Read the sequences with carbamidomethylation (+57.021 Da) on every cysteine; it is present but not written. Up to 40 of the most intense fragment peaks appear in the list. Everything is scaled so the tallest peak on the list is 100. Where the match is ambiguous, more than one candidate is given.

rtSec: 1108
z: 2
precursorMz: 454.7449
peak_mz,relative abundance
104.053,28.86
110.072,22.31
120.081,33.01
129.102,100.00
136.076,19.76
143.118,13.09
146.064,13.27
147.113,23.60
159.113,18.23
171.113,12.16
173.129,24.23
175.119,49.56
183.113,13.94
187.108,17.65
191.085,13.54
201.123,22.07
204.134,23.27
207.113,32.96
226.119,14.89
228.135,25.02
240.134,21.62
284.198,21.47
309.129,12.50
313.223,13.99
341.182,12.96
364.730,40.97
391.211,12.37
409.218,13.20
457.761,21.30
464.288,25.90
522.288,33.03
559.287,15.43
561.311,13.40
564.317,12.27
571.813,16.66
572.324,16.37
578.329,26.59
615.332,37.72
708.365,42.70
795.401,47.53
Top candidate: LSGSLFER - 98%
Formula: C40H65N11O13 | Error: -1.2 ppm | Protein match: 3'3'-cGAMP-specific phosphodiesterase 1 (VC_A0681, Q9KLR1) | Position in protein: 182-189 | Taxon: Vibrio cholerae | Residues whose order the peaks leave open: G3-S4, L5-E7
Matched peaks: {"120.081": "immonium F", "173.129": "a2", "175.119": "y1", "183.113": "b2-H2O", "201.123": "b2", "240.134": "b3-H2O", "564.317": "y4", "708.365": "y6", "795.401": "y7"}

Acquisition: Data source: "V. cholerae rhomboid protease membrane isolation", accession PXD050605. Organism: Vibrio cholerae O1 biovar El Tor str. N16961. Experimental condition: strain: N16961; material: membrane fraction; fraction: gel band 10. Protein digestion was performed with trypsin. Acquired on Orbitrap Fusion Lumos.